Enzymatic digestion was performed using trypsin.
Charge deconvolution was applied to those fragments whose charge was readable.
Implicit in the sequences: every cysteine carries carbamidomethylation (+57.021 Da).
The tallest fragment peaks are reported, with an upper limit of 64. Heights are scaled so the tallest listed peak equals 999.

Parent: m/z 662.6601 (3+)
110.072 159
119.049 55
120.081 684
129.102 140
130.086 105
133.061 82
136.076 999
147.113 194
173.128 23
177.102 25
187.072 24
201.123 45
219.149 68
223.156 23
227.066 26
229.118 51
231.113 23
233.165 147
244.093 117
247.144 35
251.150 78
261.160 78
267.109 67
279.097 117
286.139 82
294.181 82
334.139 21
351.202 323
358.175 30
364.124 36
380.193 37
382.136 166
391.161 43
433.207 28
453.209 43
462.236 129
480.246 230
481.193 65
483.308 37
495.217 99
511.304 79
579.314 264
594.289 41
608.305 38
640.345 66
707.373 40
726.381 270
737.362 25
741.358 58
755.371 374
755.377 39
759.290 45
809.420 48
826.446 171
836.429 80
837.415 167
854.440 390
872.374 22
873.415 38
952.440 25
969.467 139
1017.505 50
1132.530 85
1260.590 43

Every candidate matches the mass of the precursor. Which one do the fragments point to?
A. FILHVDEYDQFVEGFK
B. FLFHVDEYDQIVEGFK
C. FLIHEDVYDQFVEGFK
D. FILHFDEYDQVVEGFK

Answer: C (FLIHEDVYDQFVEGFK). Matching the b and y ions to the spectrum gives 13 for A, 7 for B, 15 for C and 7 for D.

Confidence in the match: very strong, 99%
Marked peaks:
H immonium 110.072
F immonium 120.081
y1-H2O 129.102
y1-NH3 130.086
Y immonium 136.076
y1 147.113
EG internal 187.072
VE-CO internal 201.123
FV-CO internal 219.149
IH-CO internal 223.156
VE internal 229.118
a2 233.165
DQ internal 244.093
FV internal 247.144
IH internal 251.150
b2 261.160
HE internal 267.109
YD internal 279.097
VEG internal 286.139
y2 294.181
EGF internal 334.139
y3 351.202
HED-H2O internal 364.124
IHE internal 380.193
HED internal 382.136
DQF internal 391.161
FVEG internal 433.207
y4-H2O 462.236
y4 480.246
a4 483.308
IHED internal 495.217
b4 511.304
y5 579.314
b5 640.345
y6 726.381
b6-H2O 737.362
b6 755.371
a7 826.446
b7-H2O 836.429
y7-NH3 837.415
b7 854.440
y8-NH3 952.440
y8 969.467
b8 1017.505
b9 1132.530
b10 1260.590